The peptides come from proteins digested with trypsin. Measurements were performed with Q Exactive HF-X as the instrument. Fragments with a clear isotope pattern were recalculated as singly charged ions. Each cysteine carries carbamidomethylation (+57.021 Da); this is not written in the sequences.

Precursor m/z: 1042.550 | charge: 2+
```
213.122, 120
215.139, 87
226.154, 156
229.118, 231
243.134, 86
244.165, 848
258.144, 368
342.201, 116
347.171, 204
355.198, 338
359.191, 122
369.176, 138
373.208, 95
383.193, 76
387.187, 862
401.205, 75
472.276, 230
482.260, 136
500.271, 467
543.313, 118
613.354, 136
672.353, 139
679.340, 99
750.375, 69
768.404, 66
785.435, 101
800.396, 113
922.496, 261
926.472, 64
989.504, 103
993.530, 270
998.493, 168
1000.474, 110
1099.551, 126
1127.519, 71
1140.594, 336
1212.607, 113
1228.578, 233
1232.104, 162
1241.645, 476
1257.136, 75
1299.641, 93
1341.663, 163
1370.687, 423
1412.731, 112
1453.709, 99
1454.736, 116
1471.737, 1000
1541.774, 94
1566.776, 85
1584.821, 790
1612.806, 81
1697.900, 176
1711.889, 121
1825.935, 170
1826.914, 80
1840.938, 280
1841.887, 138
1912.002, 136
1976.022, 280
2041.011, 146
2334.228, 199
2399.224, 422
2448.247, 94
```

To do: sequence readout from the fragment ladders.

The precursor, m/z 1042.550 with charge state 2+, has neutral mass 2083.085 Da.

y ions read from the C-terminal end; the starting point is water plus a proton (19.018):
y2 244.165: +225.147 = a gap that may be K + P (this step gives no order)
y3 373.208: +129.043 = E
y4 472.276: +99.068 = V
y5 543.313: +71.037 = A
y6 672.353: +129.040 = E
y7 785.435: +113.082 = L/I
y8 922.496: +137.061 = H
y9 993.530: +71.034 = A
y10 1140.594: +147.064 = F
y11 1241.645: +101.051 = T
y12 1370.687: +129.042 = E
y13 1471.737: +101.050 = T
y14 1584.821: +113.084 = L/I
y15 1697.900: +113.079 = L/I
Final y -> MH+: 386.19 = a stretch of undetermined residues

b series | from N-terminus | start H+ (1.007):
b? 258.144: +257.137 = a gap that may be E + K, or R + T (this step gives no order)
b? 387.187: +129.043 = E
b? 500.271: +113.084 = L/I
b? 613.354: +113.083 = L/I
b? 1299.641: +686.287 = a stretch of undetermined residues
b? 1412.731: +113.090 = L/I
b? 1541.774: +129.043 = E
b? 1612.806: +71.032 = A
b? 1711.889: +99.083 = V
b? 1840.938: +129.049 = E
Taking water and the last b ion from MH+ leaves 225.14 = a gap that may be K + P (this step gives no order)

Combined: [257.137 Da]ELLTETFAHLEAVE[225.147 Da]. These steps give only the mass of each gap. L is written for L/I.

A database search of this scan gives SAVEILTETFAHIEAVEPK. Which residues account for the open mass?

Gap 257.137 -> SAV (257.138)
Gap 225.147 -> PK (225.148)
The whole peptide comes to 2083.084 Da, against 2083.085 measured.

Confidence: secure, 99%
Peak annotations: 215.14 = internal LT, 226.15 = y2-H2O, 229.12 = internal VE, 243.13 = internal EI, 244.17 = y2, 258.14 = b3, 342.20 = internal VEI, 355.20 = y3-H2O, 359.19 = a4, 369.18 = b4-H2O, 373.21 = y3, 387.19 = b4, 472.28 = y4, 482.26 = b5-H2O, 500.27 = b5, 543.31 = y5, 613.35 = b6, 672.35 = y6, 768.40 = y7-NH3, 785.44 = y7, 922.50 = y8, 926.47 = b9-H2O, 993.53 = y9, 1140.59 = y10, 1241.65 = y11, 1299.64 = b12, 1370.69 = y12, 1412.73 = b13, 1453.71 = y13-H2O, 1471.74 = y13, 1541.77 = b14, 1584.82 = y14, 1612.81 = b15, 1697.90 = y15, 1711.89 = b16, 1840.94 = b17